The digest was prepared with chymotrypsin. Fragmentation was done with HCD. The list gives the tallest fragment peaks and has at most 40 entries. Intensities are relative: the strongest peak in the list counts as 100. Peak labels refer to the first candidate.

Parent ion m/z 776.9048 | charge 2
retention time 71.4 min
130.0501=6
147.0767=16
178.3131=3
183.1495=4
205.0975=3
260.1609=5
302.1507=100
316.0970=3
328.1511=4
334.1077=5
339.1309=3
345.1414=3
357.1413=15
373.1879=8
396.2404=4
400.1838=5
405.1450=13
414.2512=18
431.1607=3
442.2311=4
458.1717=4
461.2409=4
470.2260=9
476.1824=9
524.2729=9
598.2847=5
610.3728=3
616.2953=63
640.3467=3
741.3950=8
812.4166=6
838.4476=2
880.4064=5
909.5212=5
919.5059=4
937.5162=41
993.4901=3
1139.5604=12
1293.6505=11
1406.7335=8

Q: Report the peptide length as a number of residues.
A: Number of residues: 14.

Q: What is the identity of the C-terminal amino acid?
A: Glutamine [Q].

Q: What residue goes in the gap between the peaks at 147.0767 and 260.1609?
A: The residue mass of leucine or isoleucine (L/I) is 113.0841, which matches the gap of 113.0842.

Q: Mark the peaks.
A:
- 147.0767: y1
- 260.1609: y2
- 616.2953: y6
- 812.4166: y8
- 1139.5604: y11
- 414.2512: b3
- 640.3467: b5
- 741.3950: b6
- 838.4476: b7
- 937.5162: b8
- 1293.6505: b12
- 1406.7335: b13
- 130.0501: y1-17
- 598.2847: y6-18
- 396.2404: b3-18
- 919.5059: b8-18
- 909.5212: a8
- 328.1511: int. PET
- 357.1413: int. PGSD
- 470.2260: int. PGSDL
- 524.2729: int. PETPV

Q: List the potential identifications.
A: KWVPETPVPGSDLQ
Confidence in the match: secure
Also possible: n/a

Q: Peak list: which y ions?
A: y1, y2, y6, y8 and y11.